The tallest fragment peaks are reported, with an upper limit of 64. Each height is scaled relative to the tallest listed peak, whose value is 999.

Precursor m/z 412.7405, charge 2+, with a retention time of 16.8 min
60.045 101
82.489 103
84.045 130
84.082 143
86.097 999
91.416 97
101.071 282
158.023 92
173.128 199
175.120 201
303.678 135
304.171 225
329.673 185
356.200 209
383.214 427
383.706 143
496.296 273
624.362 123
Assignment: LSQLAHR
P(correct): 99%
Also possible: none close
Elemental formula: C35H61N13O10; Explained intensity: 78%; Backbone bonds with an ion: 5 of 6; From protein: Electron carrier protein (BATR1942_02915, A0ABN3Z7X8); Taxon: Bacillus atrophaeus; Observed mass: 823.466 Da
Fragment matches:
175.12 → y1
383.21 → y3
496.30 → y4
624.36 → y5
356.20 → y6^2+
304.17 → y5-17^2+
173.13 → a2
60.05 → immonium S
84.05 → immonium Q-17
86.10 → immonium L/I
101.07 → immonium Q

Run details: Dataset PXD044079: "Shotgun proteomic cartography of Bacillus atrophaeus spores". The sample under study is from Bacillus atrophaeus ATCC 9372. Sample conditions: strain: ATCC 9372; material: spores; extract: SDS-PAGE single band, trypsin digest. Enzyme: trypsin. The data come from Q Exactive HF.